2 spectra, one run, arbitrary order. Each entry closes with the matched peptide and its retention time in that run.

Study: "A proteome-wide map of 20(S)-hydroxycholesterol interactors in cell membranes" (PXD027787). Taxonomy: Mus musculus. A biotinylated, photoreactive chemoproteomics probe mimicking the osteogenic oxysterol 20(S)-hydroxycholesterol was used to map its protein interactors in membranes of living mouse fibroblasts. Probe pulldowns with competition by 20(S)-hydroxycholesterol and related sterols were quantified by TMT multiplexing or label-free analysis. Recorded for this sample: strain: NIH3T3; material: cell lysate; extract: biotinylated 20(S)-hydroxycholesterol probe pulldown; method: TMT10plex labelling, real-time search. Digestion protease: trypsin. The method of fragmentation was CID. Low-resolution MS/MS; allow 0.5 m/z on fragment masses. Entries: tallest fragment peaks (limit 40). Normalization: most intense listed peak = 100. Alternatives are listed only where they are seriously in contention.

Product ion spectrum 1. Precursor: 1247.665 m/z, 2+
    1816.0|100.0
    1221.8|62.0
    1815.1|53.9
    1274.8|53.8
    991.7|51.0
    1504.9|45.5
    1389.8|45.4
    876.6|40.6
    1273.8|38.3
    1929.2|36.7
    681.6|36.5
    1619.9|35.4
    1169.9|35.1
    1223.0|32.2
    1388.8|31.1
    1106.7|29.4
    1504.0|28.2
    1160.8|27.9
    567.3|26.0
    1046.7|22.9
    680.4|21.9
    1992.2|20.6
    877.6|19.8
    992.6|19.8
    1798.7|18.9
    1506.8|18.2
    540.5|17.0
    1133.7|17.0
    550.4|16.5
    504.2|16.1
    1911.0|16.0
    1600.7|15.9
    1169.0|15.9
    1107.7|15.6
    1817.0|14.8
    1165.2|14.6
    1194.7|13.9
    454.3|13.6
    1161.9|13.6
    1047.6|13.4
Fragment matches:
y2: 504.2
y7: 1046.7
y8: 1160.8
y9: 1273.8
y10: 1388.8
y11: 1504.0
y14: 1815.1
b2: 454.3
b3: 567.3
b4: 680.4
b7: 991.7
b8: 1106.7
b9: 1221.8
y15-NH3: 1911.0
b3-NH3: 550.4
y5 or b6: 876.6
y12-H2O or b13-H2O: 1600.7
b7 M+1: 992.6
y7 M+1: 1047.6
b8 M+1: 1107.7
y8 M+1: 1161.9
b9 M+1: 1223.0
Likeliest peptide: [TMT6plex]-HSILPVDDDINGLNEEQK[TMT6plex]
P(correct): 99%
Alternatives: none
Eluted at 125.8 min

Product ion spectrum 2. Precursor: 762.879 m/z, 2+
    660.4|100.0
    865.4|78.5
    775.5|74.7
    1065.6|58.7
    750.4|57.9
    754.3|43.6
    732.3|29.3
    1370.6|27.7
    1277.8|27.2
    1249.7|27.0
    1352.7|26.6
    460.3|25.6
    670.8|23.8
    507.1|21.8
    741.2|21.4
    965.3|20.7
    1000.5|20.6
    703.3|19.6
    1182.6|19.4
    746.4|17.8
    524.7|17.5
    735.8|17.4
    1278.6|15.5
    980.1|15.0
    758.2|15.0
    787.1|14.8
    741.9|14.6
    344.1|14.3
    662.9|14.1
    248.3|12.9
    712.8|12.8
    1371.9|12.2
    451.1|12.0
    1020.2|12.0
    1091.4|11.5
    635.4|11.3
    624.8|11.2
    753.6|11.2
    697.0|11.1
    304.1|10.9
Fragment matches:
y4: 460.3
y6: 660.4
y7: 775.5
b3: 635.4
b4: 750.4
b5: 865.4
b7: 1065.6
b9: 1249.7
y9-H2O: 1000.5
b4-H2O: 732.3
precursor-H2O++: 754.3
Likeliest peptide: [TMT6plex]-NYQDDAELATR
P(correct): 99%
Alternatives: none
Eluted at 79.9 min